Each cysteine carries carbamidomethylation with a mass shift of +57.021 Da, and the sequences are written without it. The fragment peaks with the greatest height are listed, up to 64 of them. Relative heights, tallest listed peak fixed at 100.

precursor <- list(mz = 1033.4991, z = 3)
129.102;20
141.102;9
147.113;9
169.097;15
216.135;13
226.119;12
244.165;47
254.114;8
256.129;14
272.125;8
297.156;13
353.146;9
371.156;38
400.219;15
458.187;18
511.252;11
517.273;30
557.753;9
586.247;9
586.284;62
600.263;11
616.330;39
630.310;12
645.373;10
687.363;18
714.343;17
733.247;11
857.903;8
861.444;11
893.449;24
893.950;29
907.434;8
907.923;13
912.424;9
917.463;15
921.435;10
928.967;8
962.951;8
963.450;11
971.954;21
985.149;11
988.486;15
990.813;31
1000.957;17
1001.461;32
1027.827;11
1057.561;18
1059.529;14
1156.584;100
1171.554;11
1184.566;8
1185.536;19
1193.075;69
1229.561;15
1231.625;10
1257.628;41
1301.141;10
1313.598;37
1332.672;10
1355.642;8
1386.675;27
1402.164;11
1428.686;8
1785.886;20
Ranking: {"GAPASDSKPGSSEAAPSSKETPAATEAPSSTPK": "confident"}
Monoisotopic mass: 3097.4687 Da | Species: Homo sapiens | Measured neutral mass: 3097.475 Da | Order taken from the database: G1-A2, S5-S7, P9-A14, P16-K19, T25-E26, P28-T31
Peak identities: y1 +K at 147.113; y2 +P at 244.165; y6 at 616.330; y7 +A at 687.363; y9 +TE at 917.463; y10 +A at 988.486; y11 +A at 1059.529; y12 +P at 1156.584; y13 +T at 1257.628; y14 +E at 1386.675; y18 at 1785.886; y18++ at 893.449; y19++ +A at 928.967; y25++ at 1193.075; y31+++ at 990.813; b3 +GAP at 226.119; b4 +A at 297.156; b7 +SDS at 586.247; b8 +K at 714.343; b15 at 1313.598; b20++ at 921.435; b21++ +T at 971.954; y1-H2O at 129.102; y25-NH3++ at 1184.566; y30-NH3++ at 1428.686; b20-H2O++ at 912.424; b21-H2O++ at 962.951; p-NH3+++ at 1027.827; int. AP-CO at 141.102; int. AP at 169.097; int. SK at 216.135; int. EAA-H2O at 254.114; int. PAS at 256.129; int. EAA at 272.125; int. PASD at 371.156; int. PSSK at 400.219; int. PASDS at 458.187; int. PASDSK at 586.284; int. PSSKET at 630.310; y18++ isotope at 893.950; b21-H2O++ isotope at 963.450

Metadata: The sample was taken from Homo sapiens. The peptide ions were fragmented by HCD.